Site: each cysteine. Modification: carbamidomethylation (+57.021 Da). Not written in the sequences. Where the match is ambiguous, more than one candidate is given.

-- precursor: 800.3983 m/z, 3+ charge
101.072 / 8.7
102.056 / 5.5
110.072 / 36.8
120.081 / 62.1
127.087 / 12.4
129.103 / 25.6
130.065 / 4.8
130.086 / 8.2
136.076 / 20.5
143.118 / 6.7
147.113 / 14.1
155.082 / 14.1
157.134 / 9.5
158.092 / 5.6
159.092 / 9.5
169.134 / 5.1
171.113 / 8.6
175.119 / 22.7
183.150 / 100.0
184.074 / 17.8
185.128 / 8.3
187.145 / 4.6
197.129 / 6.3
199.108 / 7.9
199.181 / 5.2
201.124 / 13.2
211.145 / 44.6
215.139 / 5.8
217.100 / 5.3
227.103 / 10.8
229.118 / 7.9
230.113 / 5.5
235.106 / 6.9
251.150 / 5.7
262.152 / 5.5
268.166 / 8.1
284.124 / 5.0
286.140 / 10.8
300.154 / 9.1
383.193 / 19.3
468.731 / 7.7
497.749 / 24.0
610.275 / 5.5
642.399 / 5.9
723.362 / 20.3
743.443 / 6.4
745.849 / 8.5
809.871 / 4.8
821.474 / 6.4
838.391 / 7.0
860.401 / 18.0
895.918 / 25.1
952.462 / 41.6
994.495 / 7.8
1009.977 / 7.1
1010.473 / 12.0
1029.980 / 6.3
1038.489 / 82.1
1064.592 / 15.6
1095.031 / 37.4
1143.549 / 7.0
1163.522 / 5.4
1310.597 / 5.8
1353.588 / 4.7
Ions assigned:
ion	m/z
a2	183.150
y18 2+	1038.489
imm(F)	120.081
b2	211.145
y16 2+	952.462
y19 2+	1095.031
y15 2+	895.918
y8 2+	497.749
y1	175.119
imm(Y)	136.076
y6	723.362
internal PIGD	383.193
y14 2+	860.401
internal DL-CO	201.124
y17 2+ iso1	1010.473
internal IGD	286.140
internal LA-CO	157.134
internal DLA	300.154
imm(Q)	101.072
internal IG	171.113
y12 2+	745.849
internal LA	185.128
internal PIG	268.166
internal DL	229.118
y8	994.495
y17 2+	1009.977
y20 2+	1143.549
y7	838.391
internal IG-CO	143.118
y18-NH3 2+	1029.980
y11-NH3	1310.597
y1-NH3	158.092
y5	610.275
internal TQ	230.113
y10-NH3	1163.522
y13 2+	809.871
Proposed peptide: LPIGDLATQYFADRDIFCAGR, very strong, 99%
Mods: only the fixed ones
Theoretical neutral mass: 2398.1740 Da
Precursor mass error: -0.4 ppm
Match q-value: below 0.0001
Precursor neutral mass: 2398.173 Da

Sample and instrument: This one is from Neurospora crassa. Recorded for this sample: strain: FGSC 2489; genotype: wild type; medium: Vogel's salts, pre-grown on 2% sucrose; treatment: D-galacturonic acid + L-rhamnose; dose: 1 mM each; time: 2 minute. Enzyme: trypsin. MS/MS acquired on Q Exactive.